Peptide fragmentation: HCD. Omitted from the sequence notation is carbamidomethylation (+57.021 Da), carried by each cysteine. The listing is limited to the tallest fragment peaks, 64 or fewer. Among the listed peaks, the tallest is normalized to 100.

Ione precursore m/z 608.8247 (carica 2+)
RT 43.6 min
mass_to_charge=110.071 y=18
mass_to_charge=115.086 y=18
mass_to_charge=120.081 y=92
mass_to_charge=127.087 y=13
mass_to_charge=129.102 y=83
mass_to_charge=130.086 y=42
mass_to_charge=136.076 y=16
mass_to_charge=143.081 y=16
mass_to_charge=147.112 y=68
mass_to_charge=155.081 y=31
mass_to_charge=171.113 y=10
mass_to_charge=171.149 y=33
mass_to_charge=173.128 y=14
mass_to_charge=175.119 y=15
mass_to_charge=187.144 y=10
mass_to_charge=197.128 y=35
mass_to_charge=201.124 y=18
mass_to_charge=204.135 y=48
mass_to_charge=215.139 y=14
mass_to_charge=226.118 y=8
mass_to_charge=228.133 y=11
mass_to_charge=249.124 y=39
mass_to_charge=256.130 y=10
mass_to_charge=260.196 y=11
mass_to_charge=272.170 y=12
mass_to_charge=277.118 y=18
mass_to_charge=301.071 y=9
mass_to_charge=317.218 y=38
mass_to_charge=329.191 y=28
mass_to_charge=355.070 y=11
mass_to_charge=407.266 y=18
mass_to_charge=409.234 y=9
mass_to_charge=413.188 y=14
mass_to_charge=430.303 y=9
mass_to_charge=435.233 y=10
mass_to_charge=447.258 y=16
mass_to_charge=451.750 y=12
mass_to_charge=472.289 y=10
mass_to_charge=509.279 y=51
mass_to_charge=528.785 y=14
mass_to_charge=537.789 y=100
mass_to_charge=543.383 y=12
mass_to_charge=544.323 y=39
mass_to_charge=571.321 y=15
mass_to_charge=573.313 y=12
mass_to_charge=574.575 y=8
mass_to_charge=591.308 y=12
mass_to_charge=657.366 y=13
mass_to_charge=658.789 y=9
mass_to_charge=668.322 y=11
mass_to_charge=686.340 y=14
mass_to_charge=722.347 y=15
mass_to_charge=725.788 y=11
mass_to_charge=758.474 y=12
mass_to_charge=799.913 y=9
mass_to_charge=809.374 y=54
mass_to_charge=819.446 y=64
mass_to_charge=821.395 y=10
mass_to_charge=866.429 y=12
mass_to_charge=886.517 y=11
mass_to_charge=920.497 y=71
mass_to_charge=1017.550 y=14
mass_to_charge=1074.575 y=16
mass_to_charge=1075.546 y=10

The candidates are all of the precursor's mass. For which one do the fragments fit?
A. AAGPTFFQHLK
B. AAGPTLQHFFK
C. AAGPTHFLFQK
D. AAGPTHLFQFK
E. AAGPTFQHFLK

Answer: E, AAGPTFQHFLK. Looking at matched b and y ions, we get 10 for A, 9 for B, 9 for C, 9 for D and 12 for E.

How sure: 0.99
Annotation: 110.071 [imm H], 115.086 [a2], 120.081 [imm F], 127.087 [int(GP-CO)], 129.102 [y1-H2O], 130.086 [y1-NH3], 143.081 [b2], 147.112 [y1], 155.081 [int(GP)], 226.118 [int(AGP)], 249.124 [int(TF)], 256.130 [int(GPT)], 260.196 [y2], 407.266 [y3], 451.750 [y7-H2O 2+], 509.279 [y8 2+], 528.785 [y9-H2O 2+], 537.789 [y9 2+], 544.323 [y4], 573.313 [y10 2+], 819.446 [y6], 920.497 [y7], 1017.550 [y8], 1074.575 [y9]